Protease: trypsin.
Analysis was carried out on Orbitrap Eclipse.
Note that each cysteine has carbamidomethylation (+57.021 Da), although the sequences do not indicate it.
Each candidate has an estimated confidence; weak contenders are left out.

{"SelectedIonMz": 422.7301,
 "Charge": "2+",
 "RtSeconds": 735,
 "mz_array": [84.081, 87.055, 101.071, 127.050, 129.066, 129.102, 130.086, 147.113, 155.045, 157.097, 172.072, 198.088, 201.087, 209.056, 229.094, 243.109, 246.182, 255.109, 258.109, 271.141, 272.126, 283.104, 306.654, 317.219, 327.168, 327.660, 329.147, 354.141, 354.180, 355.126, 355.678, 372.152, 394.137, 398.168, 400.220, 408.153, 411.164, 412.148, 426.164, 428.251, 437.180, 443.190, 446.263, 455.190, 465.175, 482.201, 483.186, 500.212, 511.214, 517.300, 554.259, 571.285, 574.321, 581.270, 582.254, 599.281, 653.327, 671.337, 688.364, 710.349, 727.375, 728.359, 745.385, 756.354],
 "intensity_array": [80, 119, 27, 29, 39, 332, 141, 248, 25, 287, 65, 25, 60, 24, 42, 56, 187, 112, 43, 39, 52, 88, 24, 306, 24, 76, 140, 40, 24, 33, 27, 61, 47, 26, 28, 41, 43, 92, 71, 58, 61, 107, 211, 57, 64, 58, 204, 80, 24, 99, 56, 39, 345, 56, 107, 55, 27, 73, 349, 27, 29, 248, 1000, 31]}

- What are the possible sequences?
  #1 VGNGAEAVK - 99%

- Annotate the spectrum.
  {"imm K-NH3": 84.081, "imm N": 87.055, "int GA-CO": 101.071, "int GA": 129.066, "a2": 129.102, "y1-NH3": 130.086, "y1": 147.113, "b2": 157.097, "int GN": 172.072, "int AE": 201.087, "int GNG": 229.094, "int NGA": 243.109, "y2": 246.182, "int GAE": 258.109, "b3": 271.141, "int AEA": 272.126, "y3": 317.219, "int GAEA": 329.147, "int NGAE": 372.152, "y4-H2O": 428.251, "y4": 446.263, "b6-NH3": 511.214, "y5": 517.300, "a7": 571.285, "y6": 574.321, "b7-H2O": 581.270, "b7-NH3": 582.254, "b7": 599.281, "y7-NH3": 671.337, "y7": 688.364, "y8-H2O": 727.375, "y8-NH3": 728.359, "y8": 745.385}

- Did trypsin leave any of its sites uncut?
  No missed cleavages.

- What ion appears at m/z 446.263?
  For m/z 446.263, the assignment is y4: the last 4 residues (EAVK), charge 1+.

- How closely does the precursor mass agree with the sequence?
  We calculate m/z 422.7298, so the error is +0.7 ppm.